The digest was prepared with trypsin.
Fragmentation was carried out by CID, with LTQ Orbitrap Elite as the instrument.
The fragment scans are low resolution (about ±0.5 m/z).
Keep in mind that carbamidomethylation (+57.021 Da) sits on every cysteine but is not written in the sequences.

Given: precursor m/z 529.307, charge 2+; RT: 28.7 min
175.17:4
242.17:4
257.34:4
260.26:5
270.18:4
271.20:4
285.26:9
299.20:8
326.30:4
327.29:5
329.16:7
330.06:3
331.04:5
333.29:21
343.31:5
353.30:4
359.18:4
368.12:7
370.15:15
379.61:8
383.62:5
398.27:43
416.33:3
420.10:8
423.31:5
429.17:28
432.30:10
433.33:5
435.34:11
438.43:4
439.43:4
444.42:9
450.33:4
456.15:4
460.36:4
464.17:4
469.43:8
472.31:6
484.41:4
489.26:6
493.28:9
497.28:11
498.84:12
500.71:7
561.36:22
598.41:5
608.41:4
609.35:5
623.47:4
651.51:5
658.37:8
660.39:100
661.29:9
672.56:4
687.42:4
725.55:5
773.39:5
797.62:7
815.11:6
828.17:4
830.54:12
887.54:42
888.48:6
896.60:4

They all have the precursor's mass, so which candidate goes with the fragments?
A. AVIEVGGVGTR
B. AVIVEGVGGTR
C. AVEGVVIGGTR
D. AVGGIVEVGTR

D; AVGGIVEVGTR. Matches (b and y ions) = 7 for A, 7 for B, 7 for C and 14 for D.

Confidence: fairly confident, 90%
Fragment ions:
- y6, 660.39
- b5, 398.27
- y9, 887.54
- y5, 561.36
- y3, 333.29
- y8, 830.54
- y9-H2O^2, 435.34
- b6, 497.28
- y4, 432.30
- y6+i, 661.29
- b4, 285.26
- y9^2, 444.42
- y9+i, 888.48
- a7, 598.41
- b8, 725.55
- b7-H2O, 608.41
- y1, 175.17